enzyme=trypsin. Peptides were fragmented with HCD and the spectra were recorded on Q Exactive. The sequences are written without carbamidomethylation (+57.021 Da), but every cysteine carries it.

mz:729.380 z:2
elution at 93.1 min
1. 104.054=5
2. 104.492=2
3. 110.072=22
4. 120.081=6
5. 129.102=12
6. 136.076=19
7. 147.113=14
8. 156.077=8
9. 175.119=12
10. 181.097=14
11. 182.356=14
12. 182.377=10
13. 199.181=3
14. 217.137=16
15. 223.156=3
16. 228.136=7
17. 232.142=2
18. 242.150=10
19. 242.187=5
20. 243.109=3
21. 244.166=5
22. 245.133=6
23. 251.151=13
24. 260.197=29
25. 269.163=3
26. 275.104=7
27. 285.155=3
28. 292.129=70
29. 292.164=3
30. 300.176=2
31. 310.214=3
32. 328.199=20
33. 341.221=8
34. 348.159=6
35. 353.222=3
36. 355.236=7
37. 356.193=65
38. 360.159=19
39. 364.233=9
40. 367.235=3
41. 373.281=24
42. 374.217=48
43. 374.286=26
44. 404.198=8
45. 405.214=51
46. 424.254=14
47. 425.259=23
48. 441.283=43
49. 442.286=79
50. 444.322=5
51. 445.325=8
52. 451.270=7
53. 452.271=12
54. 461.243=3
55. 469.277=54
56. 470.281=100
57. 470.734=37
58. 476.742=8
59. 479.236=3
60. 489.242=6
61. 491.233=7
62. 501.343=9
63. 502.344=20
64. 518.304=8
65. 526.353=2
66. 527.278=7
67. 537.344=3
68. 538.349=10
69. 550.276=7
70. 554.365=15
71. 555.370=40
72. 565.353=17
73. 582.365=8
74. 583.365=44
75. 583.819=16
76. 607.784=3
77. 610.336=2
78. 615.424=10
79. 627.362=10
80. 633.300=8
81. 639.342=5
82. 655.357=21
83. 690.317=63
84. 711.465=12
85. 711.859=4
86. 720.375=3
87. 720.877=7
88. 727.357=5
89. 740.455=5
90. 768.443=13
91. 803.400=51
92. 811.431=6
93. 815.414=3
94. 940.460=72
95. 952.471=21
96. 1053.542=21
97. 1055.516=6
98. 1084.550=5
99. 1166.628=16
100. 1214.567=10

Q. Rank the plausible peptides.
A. YQLIHLGGSN(deam)AQR (very strong)

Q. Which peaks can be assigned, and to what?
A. 175.119 (y1 +R); 374.217 (y3 +AQ); 489.242 (y4 +N(deam)); 633.300 (y6 +GS); 690.317 (y7 +G); 803.400 (y8 +L); 940.460 (y9 +H); 470.734 (y9²⁺); 1053.542 (y10 +I); 527.278 (y10²⁺); 1166.628 (y11 +L); 583.819 (y11²⁺); 292.129 (b2 +YQ); 405.214 (b3 +L); 518.304 (b4 +I); 655.357 (b5 +H); 768.443 (b6 +L); 1084.550 (b10); 275.104 (b2-NH3); 627.362 (a5); 720.375 (parent-H2O²⁺); 228.136 (LGG internal); 355.236 (QLI internal); 364.233 (LIH internal); 110.072 (H immonium); 136.076 (Y immonium)

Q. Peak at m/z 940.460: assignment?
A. The ion at m/z 940.460 is y9, corresponding to the last 9 residues (HLGGSNAQR), charge 1+.